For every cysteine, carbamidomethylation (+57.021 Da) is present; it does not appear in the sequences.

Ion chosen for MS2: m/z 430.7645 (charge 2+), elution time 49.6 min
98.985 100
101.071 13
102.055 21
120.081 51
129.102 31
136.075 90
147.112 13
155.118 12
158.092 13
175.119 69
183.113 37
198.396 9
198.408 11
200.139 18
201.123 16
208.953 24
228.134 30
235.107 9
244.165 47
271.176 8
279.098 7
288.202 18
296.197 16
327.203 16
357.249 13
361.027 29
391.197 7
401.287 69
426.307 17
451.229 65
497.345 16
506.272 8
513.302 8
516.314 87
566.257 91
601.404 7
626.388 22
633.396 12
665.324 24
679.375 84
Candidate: LNLYLPK
Assignment confidence: 0.95
Precursor neutral mass: 859.514 Da
Fragment assignments:
98.985 100 none
101.071 13 none
102.055 21 none
120.081 51 none
129.102 31 y1-H2O
136.075 90 Imm-Y
147.112 13 y1
155.118 12 none
158.092 13 none
175.119 69 none
183.113 37 none
198.396 9 none
198.408 11 none
200.139 18 a2
201.123 16 none
208.953 24 none
228.134 30 b2
235.107 9 none
244.165 47 y2
271.176 8 none
279.098 7 none
288.202 18 none
296.197 16 none
327.203 16 none
357.249 13 y3
361.027 29 none
391.197 7 none
401.287 69 none
426.307 17 none
451.229 65 none
497.345 16 none
506.272 8 none
513.302 8 none
516.314 87 none
566.257 91 none
601.404 7 none
626.388 22 none
633.396 12 y5
665.324 24 none
679.375 84 none
Probable co-eluting peptide: KLAIAEVDFER/3 at m/z 430.90, with y1 175.119, b4 426.307, y3 451.229, b5 497.345, y4 566.257, b6 626.388, y5 665.324

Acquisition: The sample comes from Schistosoma mansoni. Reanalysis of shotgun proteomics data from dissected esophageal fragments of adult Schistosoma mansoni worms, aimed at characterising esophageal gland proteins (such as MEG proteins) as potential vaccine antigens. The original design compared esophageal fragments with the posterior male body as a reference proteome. Sample conditions: material: esophageal fragment of adult worm; time: adult, 45 days after mouse infection. The digestion used trypsin. Instrument for these spectra: Q Exactive HF.